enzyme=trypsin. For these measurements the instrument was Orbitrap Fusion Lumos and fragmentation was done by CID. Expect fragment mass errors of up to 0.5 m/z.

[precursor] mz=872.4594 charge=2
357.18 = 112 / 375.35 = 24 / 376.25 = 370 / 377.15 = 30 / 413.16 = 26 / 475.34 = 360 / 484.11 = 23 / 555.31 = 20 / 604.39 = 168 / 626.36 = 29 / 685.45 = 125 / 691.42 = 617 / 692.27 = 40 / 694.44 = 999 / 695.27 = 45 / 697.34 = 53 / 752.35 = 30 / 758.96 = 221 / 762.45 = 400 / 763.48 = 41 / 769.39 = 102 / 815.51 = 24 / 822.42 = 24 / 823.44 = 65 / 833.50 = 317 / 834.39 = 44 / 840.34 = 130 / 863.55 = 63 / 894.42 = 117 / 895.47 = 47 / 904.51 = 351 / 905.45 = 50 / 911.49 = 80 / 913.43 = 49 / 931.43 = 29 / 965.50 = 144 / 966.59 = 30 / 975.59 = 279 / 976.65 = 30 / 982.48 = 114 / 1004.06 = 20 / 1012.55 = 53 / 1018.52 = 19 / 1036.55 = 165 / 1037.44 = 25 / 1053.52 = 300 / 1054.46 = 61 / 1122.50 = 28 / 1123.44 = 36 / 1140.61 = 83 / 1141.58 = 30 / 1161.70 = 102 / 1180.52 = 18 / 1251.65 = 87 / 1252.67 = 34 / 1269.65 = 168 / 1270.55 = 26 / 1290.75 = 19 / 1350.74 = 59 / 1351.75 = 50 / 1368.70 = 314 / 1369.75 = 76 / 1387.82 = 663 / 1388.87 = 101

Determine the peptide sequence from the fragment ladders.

From precursor m/z 872.4594 and charge 2+, the neutral mass comes to 1742.904 Da.

Beginning at water plus a proton (19.018), read the y ions from the C-terminus:
y1 376.25: +357.23 = K(+229.16)
y2 475.34: +99.09 = V
y3 604.39: +129.05 = E
y4 691.42: +87.03 = S
y5 762.45: +71.03 = A
y6 833.50: +71.05 = A
y7 904.51: +71.01 = A
y8 975.59: +71.08 = A
y9 1161.70: +186.11 = W
y10 1290.75: +129.05 = E
y11 1387.82: +97.07 = P
Step from the final y ion to the whole peptide (MH+): 356.09 = a stretch of undetermined residues

Take a proton (1.007) as the start and read the b series from the N-terminus:
b 357.18: +356.17 = a stretch of undetermined residues
b 769.39: +412.21 = a stretch of undetermined residues
b 840.34: +70.95 = A
b 911.49: +71.15 = A
b 982.48: +70.99 = A
b 1053.52: +71.04 = A
b 1140.61: +87.09 = S
b 1269.65: +129.04 = E
b 1368.70: +99.05 = V
From the final b ion to the full peptide (MH+, water subtracted): 357.20 = K(+229.16)

So far the sequence reads [356.17]PEWAAAASEVK(tmt), with masses in place of the unread parts.

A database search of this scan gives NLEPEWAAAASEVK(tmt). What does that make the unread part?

356.17 = NLE (calculated 356.170)
Whole peptide: calculated 1742.904 Da, measured 1742.904.

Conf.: firm
Assigned peaks:
| m/z | ion |
|---|---|
| 694.44 | y11++ |
| 1387.82 | y11 |
| 691.42 | y4 |
| 762.45 | y5 |
| 376.25 | y1 |
| 475.34 | y2 |
| 904.51 | y7 |
| 833.50 | y6 |
| 1368.70 | b13 |
| 1053.52 | b10 |
| 975.59 | y8 |
| 758.96 | y12++ |
| 604.39 | y3 |
| 1269.65 | b12 |
| 1036.55 | b10-NH3 |
| 965.50 | b9-NH3 |
| 840.34 | b7 |
| 685.45 | y11-H2O++ |
| 894.42 | b8-NH3 |
| 982.48 | b9 |
| 357.18 | b3 |
| 1161.70 | y9 |
| 769.39 | b6 |
| 1388.87 | y11 iso1 |
| 1251.65 | b12-H2O |
| 1140.61 | b11 |
| 911.49 | b8 |
| 823.44 | b7-NH3 |
| 863.55 | parent-H2O++ |
| 1054.46 | b10 iso1 |
| 1350.74 | b13-H2O |
| 905.45 | y7 iso1 |
| 895.47 | b8-NH3 iso1 |
| 834.39 | y6 iso1 |
| 763.48 | y5 iso1 |
| 692.27 | y4 iso1 |
| 1123.44 | b11-NH3 |
| 976.65 | y8 iso1 |
| 752.35 | b6-NH3 |
| 1141.58 | b11 iso1 |
| 377.15 | y1 iso1 |
| 966.59 | b9-NH3 iso1 |
| 1122.50 | b11-H2O |
| 1270.55 | b12 iso1 |
| 1037.44 | b10-NH3 iso1 |
| 822.42 | b7-H2O |
| 555.31 | a5 |
| 1290.75 | y10 |